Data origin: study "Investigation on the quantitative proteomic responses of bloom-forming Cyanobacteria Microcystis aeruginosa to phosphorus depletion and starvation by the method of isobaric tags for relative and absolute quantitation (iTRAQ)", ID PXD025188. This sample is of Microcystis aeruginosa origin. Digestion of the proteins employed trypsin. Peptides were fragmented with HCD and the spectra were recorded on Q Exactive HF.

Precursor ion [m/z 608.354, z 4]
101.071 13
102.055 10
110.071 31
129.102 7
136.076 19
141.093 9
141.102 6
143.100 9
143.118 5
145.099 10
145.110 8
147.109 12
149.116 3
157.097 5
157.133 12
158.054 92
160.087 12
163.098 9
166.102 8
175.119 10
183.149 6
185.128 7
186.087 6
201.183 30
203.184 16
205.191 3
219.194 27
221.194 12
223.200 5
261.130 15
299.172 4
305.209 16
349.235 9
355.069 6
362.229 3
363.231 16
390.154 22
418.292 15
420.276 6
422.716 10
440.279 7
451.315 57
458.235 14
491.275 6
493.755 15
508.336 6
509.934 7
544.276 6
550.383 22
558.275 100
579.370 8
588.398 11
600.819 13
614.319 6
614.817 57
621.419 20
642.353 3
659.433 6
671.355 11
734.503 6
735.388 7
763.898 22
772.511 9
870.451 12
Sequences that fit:
1. [iTRAQ8plex]-MVGDHAAEIIQGVAIAVK[iTRAQ8plex] (secure, 99%)
Mods: an iTRAQ 8-plex tag on the N-terminus and an iTRAQ 8-plex tag on K18
Matched intensity: 43%
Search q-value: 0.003
From protein: Glutathione reductase (MAE_46260, B0JUK0)
Protein positions: 407-424
Precursor neutral mass: 2429.387 Da
Peptide ends: one end was not made by the enzyme
Order not shown by the fragments: M1-H5, V13-A14
Fragment assignments:
* 451.315 = y1
* 550.383 = y2
* 621.419 = y3
* 734.503 = y4
* 422.716 = b5^2+
* 458.235 = b6^2+
* 493.755 = b7^2+
* 558.275 = b8^2+
* 614.817 = b9^2+
* 671.355 = b10^2+
* 735.388 = b11^2+
* 763.898 = b12^2+
* 299.172 = IQG internal
* 101.071 = immonium Q
* 102.055 = immonium E
* 110.071 = immonium H
* 305.209 = tag ion